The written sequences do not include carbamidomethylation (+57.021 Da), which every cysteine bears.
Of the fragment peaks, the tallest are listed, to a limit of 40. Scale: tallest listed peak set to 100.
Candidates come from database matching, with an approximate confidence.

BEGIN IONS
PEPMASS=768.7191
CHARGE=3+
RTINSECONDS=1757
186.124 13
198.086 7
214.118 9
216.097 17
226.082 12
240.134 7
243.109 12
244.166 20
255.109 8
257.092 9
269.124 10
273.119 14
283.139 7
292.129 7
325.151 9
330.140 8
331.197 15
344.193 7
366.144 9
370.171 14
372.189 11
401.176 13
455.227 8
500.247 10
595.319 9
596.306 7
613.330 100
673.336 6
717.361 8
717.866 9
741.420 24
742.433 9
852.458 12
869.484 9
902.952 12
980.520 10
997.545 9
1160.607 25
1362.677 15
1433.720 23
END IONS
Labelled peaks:
244.17	y2
331.20	y3
613.33	y6
741.42	y7
869.48	y8
997.55	y9
1160.61	y10
1362.68	y11
1433.72	y12
717.36	y12^2
902.95	y16^2
401.18	b4
500.25	b5
595.32	y6-H2O
596.31	y6-NH3
852.46	y8-NH3
980.52	y9-NH3
673.34	y11-NH3^2
269.12	b3-H2O
186.12	int. NV-CO
198.09	int. SQ-H2O
214.12	int. NV
216.10	int. SQ
243.11	int. QN
255.11	int. GTN-H2O
273.12	int. GTN
283.14	int. PGQ
292.13	int. YQ
330.14	int. SQN
366.14	int. W[Oxidation]Y
370.17	int. PGQS
372.19	int. NVGT
717.87	y12^2 isotope
Putative IDs:
1. ASQNVGTNVAW[Oxidation]YQQKPGQSPK | probable, 90%
Modifications: oxidation on W11; Elemental formula: C100H154N30O33; Calculated monoisotopic mass: 2303.1295 Da; Matched intensity: 89%; Bonds covered: 11 of 20; Residues whose order the peaks leave open: A1-N4, G6-V9, P16-Q18, P20-K21

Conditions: Protease: trypsin. Fragmentation was carried out by HCD, with Q Exactive as the instrument.